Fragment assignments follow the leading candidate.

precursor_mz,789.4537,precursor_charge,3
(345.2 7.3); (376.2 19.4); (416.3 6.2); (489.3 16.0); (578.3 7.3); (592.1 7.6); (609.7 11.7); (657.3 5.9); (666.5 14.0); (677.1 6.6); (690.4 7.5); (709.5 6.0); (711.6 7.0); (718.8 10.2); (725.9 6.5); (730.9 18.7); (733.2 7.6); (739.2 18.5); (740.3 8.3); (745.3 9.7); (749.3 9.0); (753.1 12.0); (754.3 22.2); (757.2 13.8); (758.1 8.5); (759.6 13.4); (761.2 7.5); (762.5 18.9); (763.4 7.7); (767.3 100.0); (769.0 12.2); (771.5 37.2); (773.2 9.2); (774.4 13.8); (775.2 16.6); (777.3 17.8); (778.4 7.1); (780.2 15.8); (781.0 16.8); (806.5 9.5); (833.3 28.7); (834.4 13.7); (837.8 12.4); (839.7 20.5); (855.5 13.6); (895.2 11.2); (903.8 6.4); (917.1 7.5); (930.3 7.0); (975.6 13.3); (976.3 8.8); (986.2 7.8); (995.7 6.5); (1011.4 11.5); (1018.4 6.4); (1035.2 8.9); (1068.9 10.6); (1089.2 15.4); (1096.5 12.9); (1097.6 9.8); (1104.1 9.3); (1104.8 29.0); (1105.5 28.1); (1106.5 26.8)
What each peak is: 376.2 is y1; 578.3 is y3; 806.5 is y5; 855.5 is y11++; 345.2 is b1; 416.3 is b2; 657.3 is b4; 609.7 is b7++; 666.5 is b8++; 781.0 is b10++; 837.8 is b11++; 895.2 is b12++; 489.3 is y2-H2O
Best candidate: [+229.1629]-DALQGFK[+229.1629]ITQNNAMK[+229.1629] - 99%
PTMs: a TMT 6/10/11-plex tag on the N-terminus, a TMT 6/10/11-plex tag on K7 and a TMT 6/10/11-plex tag on K15
Precursor mass error: -0.2 ppm
Matched intensity: 17%
Backbone bonds with an ion: 9 of 14
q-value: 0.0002

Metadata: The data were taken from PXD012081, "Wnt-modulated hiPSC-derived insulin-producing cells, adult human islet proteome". The biological source of the sample is Homo sapiens. Recorded for this sample: run type: fraction series; material: hiPSC-derived pancreatic endocrine cells and adult pancreatic islets (mixed in TMT pool); extract: basic pH reversed-phase peptide fraction. Digestion protease: trypsin. Spectra from Orbitrap Fusion, fragmentation method CID. Fragments were measured at unit resolution, so match them within 0.5 m/z.